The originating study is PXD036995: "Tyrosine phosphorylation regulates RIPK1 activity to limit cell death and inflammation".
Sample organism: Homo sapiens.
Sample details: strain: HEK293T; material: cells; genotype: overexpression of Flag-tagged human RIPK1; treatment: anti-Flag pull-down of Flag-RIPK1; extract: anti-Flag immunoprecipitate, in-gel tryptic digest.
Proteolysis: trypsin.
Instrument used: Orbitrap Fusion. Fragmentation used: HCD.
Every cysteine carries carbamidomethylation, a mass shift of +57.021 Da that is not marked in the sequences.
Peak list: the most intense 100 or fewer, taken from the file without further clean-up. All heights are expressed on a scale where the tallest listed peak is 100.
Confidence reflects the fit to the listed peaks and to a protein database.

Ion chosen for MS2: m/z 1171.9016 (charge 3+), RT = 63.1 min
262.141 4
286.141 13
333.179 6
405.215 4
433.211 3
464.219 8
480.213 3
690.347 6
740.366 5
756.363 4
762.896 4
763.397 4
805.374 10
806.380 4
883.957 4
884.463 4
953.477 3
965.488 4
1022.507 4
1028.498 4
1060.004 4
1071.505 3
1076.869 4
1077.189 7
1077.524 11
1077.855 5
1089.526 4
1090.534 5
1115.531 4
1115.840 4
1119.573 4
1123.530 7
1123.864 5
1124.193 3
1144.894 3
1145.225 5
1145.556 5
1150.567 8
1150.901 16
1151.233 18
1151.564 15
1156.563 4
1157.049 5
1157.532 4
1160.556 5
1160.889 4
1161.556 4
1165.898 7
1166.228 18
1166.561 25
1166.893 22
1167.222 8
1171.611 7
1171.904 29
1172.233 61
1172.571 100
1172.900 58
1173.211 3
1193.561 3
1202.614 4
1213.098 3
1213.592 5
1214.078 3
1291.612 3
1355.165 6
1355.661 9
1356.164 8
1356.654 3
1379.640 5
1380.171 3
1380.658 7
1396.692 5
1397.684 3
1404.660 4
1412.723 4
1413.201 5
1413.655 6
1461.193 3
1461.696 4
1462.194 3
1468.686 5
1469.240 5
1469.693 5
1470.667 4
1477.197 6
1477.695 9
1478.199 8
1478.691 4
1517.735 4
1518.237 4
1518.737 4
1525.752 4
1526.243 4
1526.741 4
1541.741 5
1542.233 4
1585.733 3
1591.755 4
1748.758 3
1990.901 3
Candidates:
1. GIDFKEDGNILGHKLEYNYNSHNVYIM(+15.99)ADK (high)
Calculated mass: 3512.6671 Da
Mass error: +4.5 ppm
Cleavages seen: 17 of 29
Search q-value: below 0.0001
Source protein: Green fluorescent protein (GFP, P42212)
Species: Aequorea victoria
Peak annotations: 262.141 -> y(2); 286.141 -> b(3); 333.179 -> y(3); 405.215 -> a(4); 433.211 -> b(4); 480.213 -> y(4); 690.347 -> b(6); 756.363 -> y(6); 762.896 -> b(14)(2+); 763.397 -> b(14)(2+) M+1; 805.374 -> b(7); 806.380 -> b(7) M+1; 883.957 -> b(16)(2+); 884.463 -> b(16)(2+) M+1; 965.488 -> b(17)(2+); 1022.507 -> b(18)(2+); 1071.505 -> b(10)-18; 1089.526 -> b(10); 1090.534 -> b(10) M+1; 1150.567 -> precursor-64(3+); 1150.901 -> precursor-64(3+) M+1; 1151.233 -> precursor-64(3+) M+2; 1151.564 -> precursor-64(3+) M+3; 1156.563 -> y(19)(2+); 1165.898 -> precursor-18(3+); 1166.228 -> precursor-17(3+); 1166.561 -> precursor-17(3+) M+1; 1166.893 -> precursor-17(3+) M+2; 1167.222 -> precursor-17(3+) M+3; 1171.904 -> precursor(3+); 1172.233 -> precursor(3+) M+1; 1172.571 -> precursor(3+) M+2; 1172.900 -> precursor(3+) M+3; 1193.561 -> y(10); 1202.614 -> b(11); 1213.098 -> y(20)(2+); 1213.592 -> y(20)(2+) M+1; 1355.165 -> y(23)(2+); 1355.661 -> y(23)(2+) M+1; 1356.164 -> y(23)(2+) M+2; 1356.654 -> y(23)(2+) M+3; 1379.640 -> b(24)(2+); 1396.692 -> b(13); 1397.684 -> b(13) M+1; 1468.686 -> y(25)-17(2+); 1470.667 -> y(12); 1477.197 -> y(25)(2+); 1477.695 -> y(25)(2+) M+1; 1478.199 -> y(25)(2+) M+2; 1478.691 -> y(25)(2+) M+3; 1517.735 -> b(26)(2+); 1518.237 -> b(26)(2+) M+1; 1518.737 -> b(26)(2+) M+2